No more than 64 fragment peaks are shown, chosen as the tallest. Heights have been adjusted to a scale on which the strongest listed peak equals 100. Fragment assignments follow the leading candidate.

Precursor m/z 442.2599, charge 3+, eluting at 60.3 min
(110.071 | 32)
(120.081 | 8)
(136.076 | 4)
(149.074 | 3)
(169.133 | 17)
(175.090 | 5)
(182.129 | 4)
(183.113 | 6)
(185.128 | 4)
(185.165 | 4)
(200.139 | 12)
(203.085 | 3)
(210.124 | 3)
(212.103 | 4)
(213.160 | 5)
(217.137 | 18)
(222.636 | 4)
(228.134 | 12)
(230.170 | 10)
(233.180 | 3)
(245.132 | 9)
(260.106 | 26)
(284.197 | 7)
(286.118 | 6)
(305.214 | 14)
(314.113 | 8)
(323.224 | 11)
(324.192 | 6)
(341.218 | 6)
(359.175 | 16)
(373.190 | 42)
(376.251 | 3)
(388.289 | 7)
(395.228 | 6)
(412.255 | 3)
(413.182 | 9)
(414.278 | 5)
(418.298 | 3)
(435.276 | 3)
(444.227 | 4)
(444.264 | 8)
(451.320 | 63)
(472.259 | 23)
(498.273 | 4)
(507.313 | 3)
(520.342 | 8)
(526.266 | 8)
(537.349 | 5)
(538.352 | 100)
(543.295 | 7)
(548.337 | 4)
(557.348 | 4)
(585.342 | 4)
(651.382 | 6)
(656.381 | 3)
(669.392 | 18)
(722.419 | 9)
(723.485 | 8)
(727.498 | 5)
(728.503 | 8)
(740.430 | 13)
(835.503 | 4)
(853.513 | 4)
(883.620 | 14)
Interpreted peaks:
y1 +K[TMTpro] 451.32
y2 +S 538.35
y3 +M 669.39
y4 +A 740.43
y5 +I 853.51
b2 +IM 245.13
b3 +Q 373.19
b4 +V 472.26
b5 +I 585.34
b6 +A 656.38
y2-H2O 520.34
y3-H2O 651.38
y4-H2O 722.42
y5-H2O 835.50
a2 217.14
a4 444.26
a5 557.35
AM-CO internal 175.09
IA internal 185.13
VI-CO internal 185.17
QV-CO internal 200.14
AM internal 203.09
VI internal 213.16
QV internal 228.13
MQ internal 260.11
VIA internal 284.20
QVI internal 341.22
MQV internal 359.18
QVIA internal 412.26
cleaved tag 305.21
Proposed sequence: IMQVIAMSK[TMTpro] (prob. 99%)
PTMs: a TMTpro tag on K9
Share of listed intensity explained: 66%
Cleavages seen: 7 of 8
From protein: Phospholipid phosphatase-related protein type 4 (Plppr4, Q7TMB7)
Position in protein: 578-586
Taxon: Rattus norvegicus
Order taken from the database: I1-M2

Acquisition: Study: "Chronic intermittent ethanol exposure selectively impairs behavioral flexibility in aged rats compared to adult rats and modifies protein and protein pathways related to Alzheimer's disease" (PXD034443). Source organism: Rattus norvegicus. Sample conditions: material: hippocampus; time: young adult (8 weeks old at start); tmt mix: ethanol gavage and water gavage rats; fraction: 16. Digestion was done with trypsin. The instrument was Q Exactive HF.